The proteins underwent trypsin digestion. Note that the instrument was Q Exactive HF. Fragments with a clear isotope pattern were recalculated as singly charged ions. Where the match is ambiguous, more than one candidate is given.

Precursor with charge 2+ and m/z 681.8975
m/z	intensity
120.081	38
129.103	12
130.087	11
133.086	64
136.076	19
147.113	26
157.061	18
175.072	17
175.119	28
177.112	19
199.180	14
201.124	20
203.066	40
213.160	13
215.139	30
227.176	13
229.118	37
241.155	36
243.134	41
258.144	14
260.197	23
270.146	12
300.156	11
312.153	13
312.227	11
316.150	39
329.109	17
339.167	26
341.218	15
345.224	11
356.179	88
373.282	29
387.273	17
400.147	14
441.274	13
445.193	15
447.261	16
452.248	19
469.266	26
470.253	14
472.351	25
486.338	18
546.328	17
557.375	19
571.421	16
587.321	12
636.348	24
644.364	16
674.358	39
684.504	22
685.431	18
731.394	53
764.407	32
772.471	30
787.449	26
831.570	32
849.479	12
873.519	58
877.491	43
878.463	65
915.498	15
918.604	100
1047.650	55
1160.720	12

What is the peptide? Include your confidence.
SDLESFLVVILK 0.99

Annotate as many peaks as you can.
147.11 [y1] | 260.20 [y2] | 373.28 [y3] | 472.35 [y4] | 571.42 [y5] | 684.50 [y6] | 831.57 [y7] | 918.60 [y8] | 1047.65 [y9] | 1160.72 [y10] | 203.07 [b2] | 316.15 [b3] | 445.19 [b4] | 129.10 [y1-H2O] | 130.09 [y1-NH3] | 175.07 [a2] | 312.23 [LVV internal] | 447.26 [SFLV internal] | 120.08 [immonium F]

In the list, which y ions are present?
y1, y2, y3, y4, y5, y6, y7, y8, y9 and y10.